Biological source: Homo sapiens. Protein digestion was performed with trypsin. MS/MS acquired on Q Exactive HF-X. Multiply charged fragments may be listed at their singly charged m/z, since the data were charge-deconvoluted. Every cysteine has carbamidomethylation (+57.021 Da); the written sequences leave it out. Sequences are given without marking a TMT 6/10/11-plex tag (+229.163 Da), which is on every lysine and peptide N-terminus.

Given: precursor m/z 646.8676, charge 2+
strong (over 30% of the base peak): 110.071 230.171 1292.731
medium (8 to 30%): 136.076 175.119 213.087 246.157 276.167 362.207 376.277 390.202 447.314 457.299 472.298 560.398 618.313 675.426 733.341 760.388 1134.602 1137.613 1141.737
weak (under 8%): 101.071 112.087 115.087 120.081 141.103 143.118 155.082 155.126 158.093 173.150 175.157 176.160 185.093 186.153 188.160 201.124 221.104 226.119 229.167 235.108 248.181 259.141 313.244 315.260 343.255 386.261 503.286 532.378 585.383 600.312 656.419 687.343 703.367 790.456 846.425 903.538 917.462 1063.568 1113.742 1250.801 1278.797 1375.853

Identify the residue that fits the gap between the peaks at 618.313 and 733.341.
Spacing 115.028 -> aspartate (D), residue mass 115.027.

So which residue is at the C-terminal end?
Residue: lysine (K).

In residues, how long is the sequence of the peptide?
Its length is 7 residues.

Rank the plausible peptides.
CLDDIAK
Confidence: 99%

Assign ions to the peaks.
cleaved tag: 230.17
a1: 362.21
y1: 376.28
b1: 390.20
y2: 447.31
b2: 503.29
y3: 560.40
b3: 618.31
y4: 675.43
b4: 733.34
y5: 790.46
b5: 846.43
y6: 903.54
b6: 917.46
precursor: 1292.73

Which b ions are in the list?
b1, b2, b3, b4, b5 and b6.

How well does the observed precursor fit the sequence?
Error -0.4 ppm vs. calculated m/z 646.8679.

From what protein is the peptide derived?
Histone-lysine N-methyltransferase SETDB1 (SETDB1, Q15047), residues 819 to 825.

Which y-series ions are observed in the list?
y1, y2, y3, y4, y5 and y6.